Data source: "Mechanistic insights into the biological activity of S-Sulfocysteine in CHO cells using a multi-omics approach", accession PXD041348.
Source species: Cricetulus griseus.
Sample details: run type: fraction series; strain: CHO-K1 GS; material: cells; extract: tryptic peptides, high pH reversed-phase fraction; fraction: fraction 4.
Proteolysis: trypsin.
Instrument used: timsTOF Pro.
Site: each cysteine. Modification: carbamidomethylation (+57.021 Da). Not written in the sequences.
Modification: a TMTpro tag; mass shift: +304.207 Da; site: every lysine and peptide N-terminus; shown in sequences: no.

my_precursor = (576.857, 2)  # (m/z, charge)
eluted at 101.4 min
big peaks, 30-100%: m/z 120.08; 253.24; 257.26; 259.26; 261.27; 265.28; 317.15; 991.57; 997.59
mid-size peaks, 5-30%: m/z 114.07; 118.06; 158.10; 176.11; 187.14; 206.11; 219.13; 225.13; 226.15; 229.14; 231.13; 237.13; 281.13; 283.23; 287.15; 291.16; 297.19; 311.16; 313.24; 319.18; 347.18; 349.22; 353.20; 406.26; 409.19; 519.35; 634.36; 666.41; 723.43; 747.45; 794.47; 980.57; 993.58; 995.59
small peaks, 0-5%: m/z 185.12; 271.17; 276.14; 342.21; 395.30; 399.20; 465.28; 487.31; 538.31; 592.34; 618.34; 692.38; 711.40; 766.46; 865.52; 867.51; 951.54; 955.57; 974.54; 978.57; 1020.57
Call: TLFGAAIR
Confidence: highly likely
Modifications: only the fixed ones | Calculated monoisotopic mass: 1151.6987 Da | Matched intensity: 14% | Precursor neutral mass: 1151.699 Da | Residues whose order the peaks leave open: I7-R8
Assigned peaks: immonium F at 120.08, y2-NH3 at 271.17, y3-NH3 at 342.21, b1 at 406.26, b2 at 519.35, y6 at 634.36, b3 at 666.41, b4 at 723.43, y7 at 747.45, b5 at 794.47, b6 at 865.52